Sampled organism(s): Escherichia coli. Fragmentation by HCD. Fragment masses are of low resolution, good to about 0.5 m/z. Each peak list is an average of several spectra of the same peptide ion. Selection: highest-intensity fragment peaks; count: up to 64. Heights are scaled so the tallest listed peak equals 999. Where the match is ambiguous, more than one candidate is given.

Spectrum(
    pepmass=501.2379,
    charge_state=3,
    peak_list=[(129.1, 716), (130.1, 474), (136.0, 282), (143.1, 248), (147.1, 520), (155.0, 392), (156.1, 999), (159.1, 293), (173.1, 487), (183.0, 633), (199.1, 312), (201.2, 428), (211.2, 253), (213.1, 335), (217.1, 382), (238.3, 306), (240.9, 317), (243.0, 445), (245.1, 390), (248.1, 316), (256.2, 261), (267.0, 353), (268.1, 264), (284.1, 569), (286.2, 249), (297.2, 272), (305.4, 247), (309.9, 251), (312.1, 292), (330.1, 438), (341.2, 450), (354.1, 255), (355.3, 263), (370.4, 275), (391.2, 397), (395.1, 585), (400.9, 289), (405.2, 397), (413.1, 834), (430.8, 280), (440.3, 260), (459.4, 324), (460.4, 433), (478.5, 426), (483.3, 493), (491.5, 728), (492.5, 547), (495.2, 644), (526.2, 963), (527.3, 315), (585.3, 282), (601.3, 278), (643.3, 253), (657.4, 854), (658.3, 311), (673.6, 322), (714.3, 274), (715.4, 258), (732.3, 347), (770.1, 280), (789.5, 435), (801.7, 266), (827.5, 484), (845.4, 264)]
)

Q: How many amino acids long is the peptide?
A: It contains 13 residues.

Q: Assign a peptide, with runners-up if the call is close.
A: EAEFPTGIMLEQH (prob. 0.99)

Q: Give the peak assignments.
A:
m/z 156.1: y1
m/z 173.1: a2
m/z 201.2: b2
m/z 284.1: y2
m/z 312.1: b3-H2O
m/z 330.1: b3
m/z 413.1: y3
m/z 526.2: y4
m/z 527.3: y4 isotope
m/z 657.4: y5
m/z 658.3: y5 isotope
m/z 714.3: b7-H2O
m/z 732.3: b7
m/z 827.5: y7
m/z 845.4: b8

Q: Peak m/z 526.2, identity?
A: m/z 526.2 corresponds to y4, i.e. the last 4 residues (LEQH), charge 1+.